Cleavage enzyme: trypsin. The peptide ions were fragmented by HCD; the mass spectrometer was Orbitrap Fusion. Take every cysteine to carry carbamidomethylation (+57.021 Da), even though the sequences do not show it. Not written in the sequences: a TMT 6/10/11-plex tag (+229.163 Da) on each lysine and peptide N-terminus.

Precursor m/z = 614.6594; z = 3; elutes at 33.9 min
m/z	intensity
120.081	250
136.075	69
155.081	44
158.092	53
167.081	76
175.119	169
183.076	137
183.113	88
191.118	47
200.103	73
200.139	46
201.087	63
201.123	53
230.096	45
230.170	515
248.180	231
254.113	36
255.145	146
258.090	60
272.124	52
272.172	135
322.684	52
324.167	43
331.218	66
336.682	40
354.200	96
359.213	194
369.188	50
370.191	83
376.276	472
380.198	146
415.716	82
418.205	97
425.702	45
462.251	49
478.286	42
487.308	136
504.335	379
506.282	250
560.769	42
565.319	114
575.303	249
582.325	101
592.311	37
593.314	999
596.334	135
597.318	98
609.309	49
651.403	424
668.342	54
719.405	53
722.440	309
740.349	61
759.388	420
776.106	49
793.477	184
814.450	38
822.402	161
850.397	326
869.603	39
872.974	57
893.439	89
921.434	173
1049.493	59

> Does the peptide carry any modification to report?
Modifications to report: none.

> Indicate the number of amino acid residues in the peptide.
Its length is 12 residues.

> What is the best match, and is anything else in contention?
{"EFSPCAQAAFQK": 0.99}

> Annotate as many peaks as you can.
b(3) at 593.314, tag ion at 230.170, y(1) at 376.276, y(3) at 651.403, y(2) at 504.335, b(5) at 850.397, y(4) at 722.440, imm F at 120.081, b(2) at 506.282, b(3)-H2O at 575.303, b(1) at 359.213, y(5) at 793.477, b(6) at 921.434, a(5) at 822.402, y(2)-NH3 at 487.308, a(3) at 565.319, a(6) at 893.439, int AQ at 200.103, a(1) at 331.218, int PC at 258.090, b(7) at 1049.493, int PC-CO at 230.096, a(2) at 478.286

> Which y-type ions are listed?
y1, y2, y3, y4 and y5.

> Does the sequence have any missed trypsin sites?
None present.

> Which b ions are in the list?
b1, b2, b3, b5, b6 and b7.